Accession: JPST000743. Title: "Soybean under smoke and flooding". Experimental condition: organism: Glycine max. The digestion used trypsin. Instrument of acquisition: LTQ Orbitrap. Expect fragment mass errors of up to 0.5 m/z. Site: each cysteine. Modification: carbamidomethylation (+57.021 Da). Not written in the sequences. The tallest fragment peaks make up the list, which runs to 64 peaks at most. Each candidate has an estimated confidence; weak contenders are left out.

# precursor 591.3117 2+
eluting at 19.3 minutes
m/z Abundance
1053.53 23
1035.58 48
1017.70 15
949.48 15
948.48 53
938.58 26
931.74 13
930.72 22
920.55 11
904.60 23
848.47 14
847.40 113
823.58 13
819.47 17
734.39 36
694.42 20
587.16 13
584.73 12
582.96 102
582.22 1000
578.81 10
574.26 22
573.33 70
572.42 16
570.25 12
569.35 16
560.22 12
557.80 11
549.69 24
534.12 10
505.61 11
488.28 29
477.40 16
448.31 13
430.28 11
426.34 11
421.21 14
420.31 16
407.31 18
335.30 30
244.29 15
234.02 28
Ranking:
1) SRDEVFITSK	99%
Molecular formula: C51H84N14O18; Calculated monoisotopic mass: 1180.6088 Da; Precursor mass error: +0.0 ppm; Share of listed intensity explained: 69%; Cleavages seen: 6 of 9; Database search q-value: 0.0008
What each peak is:
- y_3, 335.30
- b_4, 488.28
- precursor-H2O^2, 582.22
- y_6, 694.42
- b_6, 734.39
- b_7, 847.40
- b_7 13C, 848.47
- y_8, 938.58
- b_8, 948.48
- b_8 13C, 949.48
- b_9, 1035.58